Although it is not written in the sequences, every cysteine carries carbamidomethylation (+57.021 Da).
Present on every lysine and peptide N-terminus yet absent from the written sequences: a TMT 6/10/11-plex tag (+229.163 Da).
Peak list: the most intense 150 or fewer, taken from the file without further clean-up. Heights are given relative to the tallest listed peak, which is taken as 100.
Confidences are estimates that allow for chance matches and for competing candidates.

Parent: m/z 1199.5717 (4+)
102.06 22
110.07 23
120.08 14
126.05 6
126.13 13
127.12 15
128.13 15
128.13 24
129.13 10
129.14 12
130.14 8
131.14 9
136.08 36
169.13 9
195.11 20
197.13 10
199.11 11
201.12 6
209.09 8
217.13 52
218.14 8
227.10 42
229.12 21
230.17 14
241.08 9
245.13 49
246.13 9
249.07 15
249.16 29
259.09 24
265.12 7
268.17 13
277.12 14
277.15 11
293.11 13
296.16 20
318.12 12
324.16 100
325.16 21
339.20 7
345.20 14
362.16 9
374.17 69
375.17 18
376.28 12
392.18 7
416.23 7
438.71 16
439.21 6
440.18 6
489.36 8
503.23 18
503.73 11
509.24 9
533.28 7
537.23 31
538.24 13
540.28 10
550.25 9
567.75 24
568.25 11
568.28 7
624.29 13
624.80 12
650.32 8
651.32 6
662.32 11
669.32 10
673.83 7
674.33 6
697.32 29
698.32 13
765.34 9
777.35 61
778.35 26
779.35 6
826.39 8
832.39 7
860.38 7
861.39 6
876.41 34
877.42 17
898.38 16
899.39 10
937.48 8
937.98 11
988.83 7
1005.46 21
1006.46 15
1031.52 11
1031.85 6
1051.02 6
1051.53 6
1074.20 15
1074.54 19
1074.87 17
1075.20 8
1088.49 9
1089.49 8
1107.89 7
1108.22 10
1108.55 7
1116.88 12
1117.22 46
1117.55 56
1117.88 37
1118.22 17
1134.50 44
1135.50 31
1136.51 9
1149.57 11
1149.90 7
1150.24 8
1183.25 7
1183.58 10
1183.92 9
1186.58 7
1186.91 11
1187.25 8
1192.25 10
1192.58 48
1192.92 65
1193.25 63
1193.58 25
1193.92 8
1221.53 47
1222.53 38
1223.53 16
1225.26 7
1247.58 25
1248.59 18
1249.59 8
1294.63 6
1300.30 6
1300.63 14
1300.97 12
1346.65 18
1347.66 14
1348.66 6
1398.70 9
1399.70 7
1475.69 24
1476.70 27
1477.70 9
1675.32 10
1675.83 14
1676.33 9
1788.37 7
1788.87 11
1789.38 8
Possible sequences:
1) DTSEDVEELVEPVAAHGPKIEEEEQEPEPPEPFEYIDD: fairly high, 90%
Formula: C205[13C]8H318N44[15N]2O79
Calculated monoisotopic mass: 4794.2489 Da
Explained intensity: 48%
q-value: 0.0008
Annotation: imm E (102.06); imm H (110.07); imm F (120.08); reporter ion (126.13); reporter ion (127.12); reporter ion (128.13); reporter ion (128.13); reporter ion (129.13); reporter ion (129.14); reporter ion (130.14); reporter ion (131.14); imm Y (136.08); whole tag (230.17); y2 (249.07); internal PVA (268.17); internal PEP (324.16); internal PEP isotope (325.16); internal PVAA (339.20); b1 (345.20); y3 (362.16); internal EPF (374.17); internal EPF isotope (375.17); internal YID (392.18); internal FEY (440.18); b3 (533.28); internal PFEY (537.23); internal PFEY isotope (538.24); internal PEPPE (550.25); internal PPEPF (568.28); internal PFEYI (650.32); internal PFEYI isotope (651.32); b4 (662.32); internal PPEPFE (697.32); internal PPEPFE isotope (698.32); internal PFEYID (765.34); b5 (777.35); b5 isotope (778.35); b5 2nd isotope (779.35); b6 (876.41); b6 isotope (877.42); y7 (898.38); y7 isotope (899.39); b7 (1005.46); b7 isotope (1006.46); b26+++ (1116.88); b8 (1134.50); b8 isotope (1135.50); b8 2nd isotope (1136.51); b28+++ (1192.25); y10 (1221.53); y10 isotope (1222.53); y10 2nd isotope (1223.53); b9 (1247.58); b9 isotope (1248.59); b9 2nd isotope (1249.59); b10 (1346.65); b10 isotope (1347.66); b10 2nd isotope (1348.66); b11 (1475.69); b11 isotope (1476.70); b11 2nd isotope (1477.70)

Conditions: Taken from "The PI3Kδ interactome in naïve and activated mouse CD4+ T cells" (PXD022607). Biological source: Mus musculus. Sample conditions: material: CD4+ T cell blasts; extract: streptavidin affinity purification; mixed: p110δ-AviTag vs control pull-down, unstimulated vs TCR-stimulated. The digestion used trypsin. How were the spectra acquired? On Q Exactive Plus, using HCD.